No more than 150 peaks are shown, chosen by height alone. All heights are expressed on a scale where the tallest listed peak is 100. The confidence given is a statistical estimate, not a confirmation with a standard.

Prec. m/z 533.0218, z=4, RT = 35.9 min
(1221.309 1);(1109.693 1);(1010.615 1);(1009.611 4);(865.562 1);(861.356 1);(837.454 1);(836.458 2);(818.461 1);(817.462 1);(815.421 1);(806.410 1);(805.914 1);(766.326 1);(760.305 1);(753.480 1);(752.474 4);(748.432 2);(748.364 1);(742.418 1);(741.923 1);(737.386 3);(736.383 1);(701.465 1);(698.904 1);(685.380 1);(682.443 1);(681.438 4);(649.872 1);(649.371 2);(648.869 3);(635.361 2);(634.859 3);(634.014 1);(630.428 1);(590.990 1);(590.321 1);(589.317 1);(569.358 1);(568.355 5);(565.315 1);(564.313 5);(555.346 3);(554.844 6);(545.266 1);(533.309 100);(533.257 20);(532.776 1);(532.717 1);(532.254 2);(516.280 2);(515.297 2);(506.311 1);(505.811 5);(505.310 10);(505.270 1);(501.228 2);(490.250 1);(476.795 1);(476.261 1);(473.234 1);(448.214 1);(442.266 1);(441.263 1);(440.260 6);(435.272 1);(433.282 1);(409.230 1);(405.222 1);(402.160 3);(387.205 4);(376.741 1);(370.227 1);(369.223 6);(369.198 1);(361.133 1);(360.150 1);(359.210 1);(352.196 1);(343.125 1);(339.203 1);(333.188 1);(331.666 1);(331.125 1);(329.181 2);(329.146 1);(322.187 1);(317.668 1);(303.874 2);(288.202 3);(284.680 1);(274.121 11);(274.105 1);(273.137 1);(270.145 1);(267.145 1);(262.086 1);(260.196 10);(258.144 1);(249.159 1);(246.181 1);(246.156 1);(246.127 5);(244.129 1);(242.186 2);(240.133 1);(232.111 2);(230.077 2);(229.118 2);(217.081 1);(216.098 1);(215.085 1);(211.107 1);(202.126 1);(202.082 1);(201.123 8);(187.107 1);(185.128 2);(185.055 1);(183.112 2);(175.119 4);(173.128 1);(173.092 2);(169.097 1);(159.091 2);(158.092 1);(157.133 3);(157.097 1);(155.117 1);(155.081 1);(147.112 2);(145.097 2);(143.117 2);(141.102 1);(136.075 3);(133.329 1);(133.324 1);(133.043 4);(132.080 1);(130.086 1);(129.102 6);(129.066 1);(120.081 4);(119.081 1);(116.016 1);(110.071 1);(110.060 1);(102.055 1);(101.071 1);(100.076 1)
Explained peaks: imm. C(cam) at 133.043, a2 at 145.097, b2-H2O at 155.081, y1-NH3 at 158.092, b2 at 173.092, y1 at 175.119, internal GSI-H2O at 240.133, internal VGS at 244.129, internal GSI at 258.144, y5^2+ at 284.680, internal NDV at 329.146, internal GSIA at 329.181, internal TND at 331.125, y3-NH3 at 352.196, internal GSDT at 361.133, y3 at 369.223, y3 M+1 at 370.227, y7^2+ at 376.741, b4 at 402.160, y8^2+ at 433.282, y4 at 440.260, y4 M+1 at 441.263, y4 M+2 at 442.266, a5 at 473.234, y9^2+ at 476.795, b5 at 501.228, y10^2+ at 505.310, y10^2+ M+1 at 505.811, y10^2+ M+2 at 506.311, y11^2+ at 554.844, y11^2+ M+1 at 555.346, y5 at 568.355, y5 M+1 at 569.358, y12^2+ at 634.859, y12^2+ M+1 at 635.361, y6 at 681.438, y6 M+1 at 682.443, y13^2+ at 685.380, y7 at 752.474, y7 M+1 at 753.480, b8 at 760.305, y16-H2O^2+ at 805.914, y16-NH3^2+ at 806.410, b9 at 861.356, y8 at 865.562, y10 at 1009.611, y10 M+1 at 1010.615
Proposed sequence: ATNDVGSDTC(+57.02)VGSIALKAPPR
How sure: 0.99
Alternative assignments: none in contention
Chemical formula: C88H149N27O32S; Calculated monoisotopic mass: 2128.0583 Da; Share of listed intensity explained: 26%; Cleavages seen: 15 of 20; Precursor neutral mass: 2128.058 Da; Residues the ladder does not order: A1-T2, N3-D4, G6-D8

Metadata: Species sampled: Homo sapiens. The digest was prepared with trypsin. Instrument used: Q Exactive. Fragmentation used: HCD.